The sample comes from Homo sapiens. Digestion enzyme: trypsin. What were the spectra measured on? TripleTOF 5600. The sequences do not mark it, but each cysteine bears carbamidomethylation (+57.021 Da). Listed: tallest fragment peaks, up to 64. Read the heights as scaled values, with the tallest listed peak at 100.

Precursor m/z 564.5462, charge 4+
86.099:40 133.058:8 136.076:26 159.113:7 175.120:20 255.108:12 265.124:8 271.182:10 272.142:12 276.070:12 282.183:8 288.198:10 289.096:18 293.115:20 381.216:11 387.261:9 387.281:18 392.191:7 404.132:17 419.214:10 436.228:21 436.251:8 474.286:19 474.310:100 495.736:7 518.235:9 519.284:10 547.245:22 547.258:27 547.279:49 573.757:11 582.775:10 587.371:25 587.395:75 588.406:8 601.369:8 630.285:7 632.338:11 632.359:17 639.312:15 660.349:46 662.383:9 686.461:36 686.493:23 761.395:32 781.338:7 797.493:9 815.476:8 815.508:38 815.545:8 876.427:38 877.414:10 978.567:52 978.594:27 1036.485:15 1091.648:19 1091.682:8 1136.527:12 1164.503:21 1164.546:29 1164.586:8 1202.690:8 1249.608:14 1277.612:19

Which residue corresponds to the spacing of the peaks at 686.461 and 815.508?
The match is glutamate (E): gap 129.047, residue mass 129.043.

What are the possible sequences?
DRFQLTDCQIYEVLSVIR
How sure: 99%

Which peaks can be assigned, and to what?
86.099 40 Imm-L/I
133.058 8 unknown
136.076 26 Imm-Y
159.113 7 unknown
175.120 20 y(1)
255.108 12 b(2)-NH3
265.124 8 b(4)-H2O^2
271.182 10 y(2)-NH3
272.142 12 b(2)
276.070 12 unknown
282.183 8 unknown
288.198 10 y(2)
289.096 18 int CQ
293.115 20 int YE
381.216 11 unknown
387.261 9 unknown
387.281 18 y(3)
392.191 7 unknown
404.132 17 unknown
419.214 10 b(3)
436.228 21 unknown
436.251 8 unknown
474.286 19 unknown
474.310 100 y(4)
495.736 7 unknown
518.235 9 unknown
519.284 10 unknown
547.245 22 unknown
547.258 27 b(4)
547.279 49 unknown
573.757 11 b(9)-H2O^2
582.775 10 unknown
587.371 25 unknown
587.395 75 y(5)
588.406 8 unknown
601.369 8 unknown
630.285 7 b(10)-H2O^2
632.338 11 unknown
632.359 17 a(5)
639.312 15 b(10)^2
660.349 46 b(5)
662.383 9 unknown
686.461 36 y(6)
686.493 23 unknown
761.395 32 b(6)
781.338 7 unknown
797.493 9 y(7)-H2O
815.476 8 unknown
815.508 38 y(7)
815.545 8 unknown
876.427 38 b(7)
877.414 10 unknown
978.567 52 y(8)
978.594 27 unknown
1036.485 15 unknown
1091.648 19 y(9)
1091.682 8 unknown
1136.527 12 a(9)
1164.503 21 b(9)
1164.546 29 unknown
1164.586 8 unknown
1202.690 8 y(10)-NH3
1249.608 14 a(10)
1277.612 19 b(10)

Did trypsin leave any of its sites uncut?
Uncut after R2; total 1.

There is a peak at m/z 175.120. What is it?
The signal at m/z 175.120 corresponds to y(1), namely the last residue (R), charge 1+.

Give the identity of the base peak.
The ion y(4) gives the peak at m/z 474.310; it corresponds to the last 4 residues (SVIR), charge 1+.

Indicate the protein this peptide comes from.
Dihydropyrimidinase-related protein 2 (DPYSL2, Q16555), residues 172 to 189.